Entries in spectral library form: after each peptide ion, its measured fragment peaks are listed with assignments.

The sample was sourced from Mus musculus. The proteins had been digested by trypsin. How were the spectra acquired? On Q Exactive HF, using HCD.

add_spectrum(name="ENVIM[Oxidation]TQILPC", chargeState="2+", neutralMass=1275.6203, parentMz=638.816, ions=[(101.07, 3.5, "immonium Q"), (110.07, 10.3), (120.08, 4.7), (129.10, 2.9), (130.07, 2.7), (136.08, 2.3), (156.08, 19.2), (159.09, 12.7), (184.07, 1.1), (202.08, 3.3), (211.14, 1.1, "int LP"), (216.10, 3.1, "a(2)"), (219.08, 100.0, "y(2)"), (221.08, 3.3), (227.11, 6.1), (228.13, 2.7), (230.11, 1.2, "int TQ"), (244.09, 2.3, "b(2)"), (257.14, 2.4), (258.16, 2.1), (261.13, 2.3, "int IM[Oxidation]"), (285.13, 4.5), (286.15, 1.1), (297.16, 1.9), (298.15, 2.2), (325.15, 2.1, "b(3)-H2O"), (332.16, 3.7, "y(3)"), (343.16, 4.8, "b(3)"), (377.15, 4.1, "int M[Oxidation]TQ"), (385.18, 7.2), (410.24, 1.9), (428.25, 1.1, "a(4)"), (438.23, 4.4, "b(4)-H2O"), (456.25, 2.1, "b(4)"), (472.22, 1.9), (484.25, 5.0), (490.23, 3.1, "int IM[Oxidation]TQ"), (517.96, 1.2), (571.21, 2.2), (583.32, 3.8), (585.27, 2.5, "b(5)-H2O"), (589.22, 4.5), (603.28, 2.2, "b(5)"), (674.31, 2.0), (684.29, 3.4), (686.32, 1.0, "b(6)-H2O"), (702.30, 8.7), (769.40, 4.0), (814.38, 2.6, "b(7)-H2O"), (815.38, 4.2), (832.39, 3.9, "b(7)"), (927.46, 2.5, "b(8)-H2O"), (928.45, 1.1, "b(8)-NH3"), (945.47, 3.2, "b(8)"), (1144.53, 1.1)])
Reliability: 99%

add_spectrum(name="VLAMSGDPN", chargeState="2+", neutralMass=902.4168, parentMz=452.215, ions=[(65.11, 3.7), (68.65, 3.9), (70.07, 55.0, "immonium P"), (72.08, 22.1, "immonium V"), (86.10, 23.4, "immonium L/I"), (92.05, 5.0), (98.24, 4.0), (103.52, 4.4), (104.11, 4.2), (107.44, 4.7), (115.09, 5.3), (116.74, 4.4), (122.55, 4.2), (133.06, 23.6, "y(1)"), (157.25, 4.1), (160.08, 4.8), (162.61, 4.6), (175.09, 7.1, "int AM-CO"), (185.17, 36.2, "a(2)"), (199.42, 4.5), (203.08, 9.2, "int AM"), (208.83, 15.8), (208.84, 18.8), (208.85, 8.4), (208.86, 7.9), (213.09, 27.4, "y(2)-NH3"), (213.16, 32.5, "b(2)"), (218.54, 4.3), (230.11, 100.0, "y(2)"), (230.13, 5.0), (260.09, 7.2, "int SGD"), (284.20, 18.2, "b(3)"), (348.80, 4.8), (391.13, 5.2, "int MSGD"), (392.24, 4.9), (426.87, 5.0), (549.29, 4.2)])
Reliability: 95%